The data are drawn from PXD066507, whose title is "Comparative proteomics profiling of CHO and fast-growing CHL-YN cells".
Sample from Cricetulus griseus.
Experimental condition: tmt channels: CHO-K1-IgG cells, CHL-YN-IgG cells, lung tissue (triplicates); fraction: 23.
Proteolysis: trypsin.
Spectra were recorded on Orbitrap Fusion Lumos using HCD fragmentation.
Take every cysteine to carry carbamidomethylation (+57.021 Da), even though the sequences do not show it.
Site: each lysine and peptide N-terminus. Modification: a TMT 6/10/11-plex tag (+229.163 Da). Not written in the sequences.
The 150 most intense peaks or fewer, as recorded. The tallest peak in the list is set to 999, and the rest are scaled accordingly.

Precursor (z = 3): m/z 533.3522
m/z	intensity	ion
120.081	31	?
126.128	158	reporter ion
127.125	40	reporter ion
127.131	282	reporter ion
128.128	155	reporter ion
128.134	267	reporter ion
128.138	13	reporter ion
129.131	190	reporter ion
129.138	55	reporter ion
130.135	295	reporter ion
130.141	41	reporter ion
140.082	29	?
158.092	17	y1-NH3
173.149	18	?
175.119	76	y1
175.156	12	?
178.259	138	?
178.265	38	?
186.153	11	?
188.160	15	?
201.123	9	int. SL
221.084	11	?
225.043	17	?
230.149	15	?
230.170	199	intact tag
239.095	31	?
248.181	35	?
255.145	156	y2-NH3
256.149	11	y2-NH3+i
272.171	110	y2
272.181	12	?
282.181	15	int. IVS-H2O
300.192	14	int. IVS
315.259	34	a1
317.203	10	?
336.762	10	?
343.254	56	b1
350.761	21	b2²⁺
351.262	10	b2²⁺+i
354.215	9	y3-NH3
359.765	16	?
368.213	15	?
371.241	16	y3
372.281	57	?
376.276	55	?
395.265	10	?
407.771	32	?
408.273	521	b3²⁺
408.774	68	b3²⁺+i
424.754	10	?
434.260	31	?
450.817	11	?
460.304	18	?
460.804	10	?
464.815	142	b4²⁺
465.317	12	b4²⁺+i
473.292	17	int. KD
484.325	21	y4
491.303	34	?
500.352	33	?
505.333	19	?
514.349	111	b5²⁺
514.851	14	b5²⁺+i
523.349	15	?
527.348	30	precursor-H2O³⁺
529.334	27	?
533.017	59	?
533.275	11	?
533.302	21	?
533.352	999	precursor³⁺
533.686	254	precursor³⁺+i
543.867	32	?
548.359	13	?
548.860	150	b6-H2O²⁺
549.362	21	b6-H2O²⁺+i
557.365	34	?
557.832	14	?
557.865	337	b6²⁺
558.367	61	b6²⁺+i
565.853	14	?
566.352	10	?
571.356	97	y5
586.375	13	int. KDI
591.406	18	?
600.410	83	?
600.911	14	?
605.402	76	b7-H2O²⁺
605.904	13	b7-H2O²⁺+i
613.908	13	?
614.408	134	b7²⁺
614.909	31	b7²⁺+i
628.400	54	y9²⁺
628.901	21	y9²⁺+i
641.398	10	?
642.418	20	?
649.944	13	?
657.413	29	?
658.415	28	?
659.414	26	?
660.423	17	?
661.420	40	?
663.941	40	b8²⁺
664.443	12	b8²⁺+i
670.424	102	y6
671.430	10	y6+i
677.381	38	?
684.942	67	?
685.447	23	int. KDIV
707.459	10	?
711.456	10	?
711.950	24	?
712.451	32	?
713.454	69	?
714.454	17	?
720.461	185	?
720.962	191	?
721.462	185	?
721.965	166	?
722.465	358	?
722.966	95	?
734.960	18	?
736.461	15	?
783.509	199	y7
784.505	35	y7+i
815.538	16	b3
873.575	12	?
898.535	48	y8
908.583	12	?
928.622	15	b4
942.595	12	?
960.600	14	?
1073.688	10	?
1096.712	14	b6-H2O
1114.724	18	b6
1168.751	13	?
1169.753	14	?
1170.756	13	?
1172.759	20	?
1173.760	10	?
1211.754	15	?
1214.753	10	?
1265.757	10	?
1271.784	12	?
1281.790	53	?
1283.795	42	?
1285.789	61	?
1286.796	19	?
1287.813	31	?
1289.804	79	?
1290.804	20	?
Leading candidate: LKDIVSLVPR (0.99)
Mass error: +0.9 ppm
Bonds covered: 9 of 9
Observed mass: 1597.035 Da
Residues whose order the peaks leave open: none